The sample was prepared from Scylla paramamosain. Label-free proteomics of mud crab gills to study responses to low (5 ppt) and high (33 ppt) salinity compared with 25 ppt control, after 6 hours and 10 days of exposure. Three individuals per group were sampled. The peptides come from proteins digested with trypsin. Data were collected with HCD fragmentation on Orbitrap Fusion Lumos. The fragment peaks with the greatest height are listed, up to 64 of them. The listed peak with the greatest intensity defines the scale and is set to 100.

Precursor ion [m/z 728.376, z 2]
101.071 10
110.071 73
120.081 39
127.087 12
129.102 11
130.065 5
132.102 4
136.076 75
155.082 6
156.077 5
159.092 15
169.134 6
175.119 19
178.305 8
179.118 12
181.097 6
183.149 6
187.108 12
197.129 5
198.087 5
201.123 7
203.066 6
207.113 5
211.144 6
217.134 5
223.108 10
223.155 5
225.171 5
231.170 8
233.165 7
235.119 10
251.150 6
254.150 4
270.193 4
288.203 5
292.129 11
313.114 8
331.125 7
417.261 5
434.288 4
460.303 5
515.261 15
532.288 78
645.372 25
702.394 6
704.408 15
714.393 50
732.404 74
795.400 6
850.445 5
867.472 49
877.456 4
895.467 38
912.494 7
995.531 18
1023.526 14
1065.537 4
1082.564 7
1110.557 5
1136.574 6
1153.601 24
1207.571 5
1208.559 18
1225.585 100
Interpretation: RLFDLSYQSDVL, 99%
Calculated mass: 1454.7405 Da
Intensity explained: 67%
Bond coverage: 10 of 11
Residues whose order the peaks leave open: R1-L2
Peaks accounted for:
101.071 10 Q immonium
110.071 73 none
120.081 39 F immonium
127.087 12 none
129.102 11 none
130.065 5 none
132.102 4 y1
136.076 75 Y immonium
155.082 6 none
156.077 5 none
159.092 15 none
169.134 6 none
175.119 19 none
178.305 8 none
179.118 12 none
181.097 6 none
183.149 6 none
187.108 12 none
197.129 5 none
198.087 5 none
201.123 7 internal-LS
203.066 6 internal-SD
207.113 5 none
211.144 6 none
217.134 5 none
223.108 10 none
223.155 5 none
225.171 5 none
231.170 8 y2
233.165 7 none
235.119 10 none
251.150 6 none
254.150 4 none
270.193 4 b2
288.203 5 none
292.129 11 internal-YQ
313.114 8 internal-QSD-H2O
331.125 7 internal-QSD
417.261 5 b3
434.288 4 none
460.303 5 none
515.261 15 b4-NH3
532.288 78 b4
645.372 25 b5
702.394 6 none
704.408 15 a6
714.393 50 b6-H2O
732.404 74 b6
795.400 6 none
850.445 5 none
867.472 49 a7
877.456 4 b7-H2O
895.467 38 b7
912.494 7 none
995.531 18 a8
1023.526 14 b8
1065.537 4 none
1082.564 7 a9
1110.557 5 b9
1136.574 6 none
1153.601 24 none
1207.571 5 b10-H2O
1208.559 18 b10-NH3
1225.585 100 b10